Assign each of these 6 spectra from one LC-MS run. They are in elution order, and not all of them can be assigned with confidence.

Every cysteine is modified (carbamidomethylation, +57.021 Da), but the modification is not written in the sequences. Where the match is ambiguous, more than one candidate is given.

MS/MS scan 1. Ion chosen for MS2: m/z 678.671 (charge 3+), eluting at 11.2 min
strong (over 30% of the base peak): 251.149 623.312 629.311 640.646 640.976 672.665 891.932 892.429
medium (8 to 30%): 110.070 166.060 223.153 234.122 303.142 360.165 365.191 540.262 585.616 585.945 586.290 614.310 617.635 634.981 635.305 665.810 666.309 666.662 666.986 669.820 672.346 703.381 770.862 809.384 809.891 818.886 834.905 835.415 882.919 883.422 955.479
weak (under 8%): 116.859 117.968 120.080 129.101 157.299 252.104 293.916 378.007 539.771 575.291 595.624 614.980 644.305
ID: LHNKQEGRDHDKSKGHF picked at isotope +1
How sure: good
Other candidates: none close
Protein: Semenogelin-1 (SEMG1, P04279) | Species: Homo sapiens | Neutral mass: 2032.991 Da (M+1 peak)
Peak annotations:
- y15^2 M+1, 892.43
- b2, 251.15
- y16^3 M+1, 640.98
- y15^2, 891.93
- prec-17^3, 672.67
- y16^3, 640.65
- y15-17^2, 883.42
- y6, 703.38
- a2, 223.15
- y14^2, 834.91
- y13^2, 770.86
- b11^2 M+1, 666.31
- y8, 955.48
- imm. H, 110.07
- y2, 303.14
- b3, 365.19
- y15-18^2, 882.92
- y3, 360.17
- b11^2, 665.81
- y5, 575.29
- b9^2, 539.77
- imm. F, 120.08

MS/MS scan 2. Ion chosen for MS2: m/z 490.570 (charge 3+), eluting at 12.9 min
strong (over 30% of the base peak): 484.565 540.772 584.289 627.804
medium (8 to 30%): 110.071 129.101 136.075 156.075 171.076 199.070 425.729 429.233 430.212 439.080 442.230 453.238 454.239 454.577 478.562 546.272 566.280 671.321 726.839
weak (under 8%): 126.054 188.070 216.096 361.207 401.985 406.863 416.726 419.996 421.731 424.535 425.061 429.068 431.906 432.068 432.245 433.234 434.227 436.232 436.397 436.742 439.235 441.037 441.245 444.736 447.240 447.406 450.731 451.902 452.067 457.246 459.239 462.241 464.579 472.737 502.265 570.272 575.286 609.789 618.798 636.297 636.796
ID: QSSSTEERRLNY
How sure: firm
Other candidates: none close
Protein: Semenogelin-2 (SEMG2, Q02383) | Species: Homo sapiens | Neutral mass: 1468.688 Da
Peak annotations:
- prec-18^3, 484.57
- y10^2, 627.80
- y9^2, 584.29
- y8^2, 540.77
- y11^2, 671.32
- y6^2, 425.73
- imm. Y, 136.08
- b2-17, 199.07
- y10-18^2, 618.80
- b11-17^2 M+1, 636.80
- y5^2, 361.21
- b2, 216.10
- b11-17^2, 636.30
- y6-18^2, 416.73
- y9-18^2, 575.29

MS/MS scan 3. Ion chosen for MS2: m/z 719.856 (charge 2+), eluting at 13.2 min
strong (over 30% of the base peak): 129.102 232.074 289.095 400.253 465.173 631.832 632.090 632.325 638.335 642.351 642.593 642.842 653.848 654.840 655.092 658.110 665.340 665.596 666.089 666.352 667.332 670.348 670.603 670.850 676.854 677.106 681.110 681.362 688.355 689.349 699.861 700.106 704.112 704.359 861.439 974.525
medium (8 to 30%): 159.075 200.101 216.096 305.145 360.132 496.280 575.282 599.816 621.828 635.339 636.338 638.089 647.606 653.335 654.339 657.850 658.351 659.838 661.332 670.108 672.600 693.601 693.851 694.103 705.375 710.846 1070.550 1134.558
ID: GTKIKDAM(+15.99)ICAGAS
How sure: good
Other candidates: none close
Protein: Chymotrypsinogen A (P00766) | Species: Bos taurus | Neutral mass: 1437.697 Da
Peak annotations:
- b9, 974.53
- b4, 400.25
- b13^2, 667.33
- b8, 861.44
- y5, 465.17
- b10, 1134.56
- y4, 305.15
- prec-18^2, 710.85
- y3-18, 216.10
- b2, 159.08

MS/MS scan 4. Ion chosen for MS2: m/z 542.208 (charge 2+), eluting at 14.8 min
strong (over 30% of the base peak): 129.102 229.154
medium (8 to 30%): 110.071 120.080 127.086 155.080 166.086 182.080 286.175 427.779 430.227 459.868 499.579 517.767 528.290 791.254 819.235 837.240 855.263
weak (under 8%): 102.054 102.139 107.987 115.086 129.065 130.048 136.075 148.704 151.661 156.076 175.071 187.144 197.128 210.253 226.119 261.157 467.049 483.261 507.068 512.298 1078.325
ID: SSCM(+15.99)GDSGGPL
How sure: good
Other candidates: none close
Neutral mass: 1082.401 Da
Peak annotations:
- y2, 229.15
- b9, 855.26
- y3, 286.18
- b9-18, 837.24
- y5, 430.23
- b2, 175.07

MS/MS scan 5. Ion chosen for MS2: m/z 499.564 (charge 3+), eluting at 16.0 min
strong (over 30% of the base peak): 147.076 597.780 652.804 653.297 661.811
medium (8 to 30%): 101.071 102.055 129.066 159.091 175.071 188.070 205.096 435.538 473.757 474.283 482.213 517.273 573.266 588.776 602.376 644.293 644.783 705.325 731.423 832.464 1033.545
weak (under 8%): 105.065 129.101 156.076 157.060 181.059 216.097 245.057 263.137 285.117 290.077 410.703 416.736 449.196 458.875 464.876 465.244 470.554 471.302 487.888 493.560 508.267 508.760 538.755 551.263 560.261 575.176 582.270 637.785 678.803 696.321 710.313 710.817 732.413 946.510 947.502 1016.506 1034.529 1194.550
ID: SSQCSN(+0.98)TEKRLW
How sure: tentative
Other candidates: SSQ(+0.98)CSNTEKRLW (speculative)
Localization is not certain.
Neutral mass: 1495.670 Da
Peak annotations for the first candidate:
- y10-17^2, 653.30
- y9^2, 597.78
- a2, 147.08
- y10^2, 661.81
- y10-18^2, 652.80
- b2, 175.07
- y11^2, 705.33
- y4, 602.38
- imm. Q, 101.07
- imm. E, 102.06
- y6, 832.46
- y1, 205.10
- y9-18^2, 588.78
- y3, 474.28
- y5, 731.42
- imm. W, 159.09
- SQ internal, 216.10
- prec-18^3, 493.56
- y6^2, 416.74
- y11-18^2, 696.32
- b3-18, 285.12
- y9, 1194.55
- b2-18, 157.06
- y8, 1034.53
- y8-18^2, 508.76
- y11^3, 470.55
- y7, 947.50
- y8-18, 1016.51
- y7-18^2, 465.24
- b11-18^2, 637.79

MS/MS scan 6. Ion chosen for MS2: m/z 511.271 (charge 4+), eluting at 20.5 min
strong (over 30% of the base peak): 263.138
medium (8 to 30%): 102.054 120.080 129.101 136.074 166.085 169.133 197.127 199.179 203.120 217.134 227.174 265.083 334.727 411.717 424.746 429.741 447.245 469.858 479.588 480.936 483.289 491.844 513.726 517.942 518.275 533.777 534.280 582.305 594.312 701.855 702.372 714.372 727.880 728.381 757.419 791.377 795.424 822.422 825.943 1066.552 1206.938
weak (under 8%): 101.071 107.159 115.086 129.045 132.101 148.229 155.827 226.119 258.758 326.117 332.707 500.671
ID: APKHKEMPFPKYPVEPF
How sure: firm
Other candidates: none close
Protein: Beta-casein (CSN2, P02666) | Species: Bos taurus | Neutral mass: 2041.055 Da
Peak annotations:
- y2, 263.14
- y1, 166.09
- b13^3 M+1, 518.28
- b13^3, 517.94
- imm. Y, 136.07
- imm. F, 120.08
- imm. E, 102.05
- b10^2, 582.31
- b7, 822.42
- b12^2 M+1, 728.38
- b9^2, 533.78
- b7^2, 411.72
- b9, 1066.55
- b14^2, 825.94
- b12^2, 727.88

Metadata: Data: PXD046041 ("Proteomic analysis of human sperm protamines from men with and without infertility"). Sampled organism(s): Homo sapiens. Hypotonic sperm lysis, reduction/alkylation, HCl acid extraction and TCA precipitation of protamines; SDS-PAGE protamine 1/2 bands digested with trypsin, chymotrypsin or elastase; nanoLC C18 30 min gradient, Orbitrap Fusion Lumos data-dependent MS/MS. Recorded for this sample: material: sperm; extract: acid-extracted protamines, gel bands of protamine 1 and 2. Peptides were generated by digestion with chymotrypsin. Recorded on Orbitrap Fusion Lumos.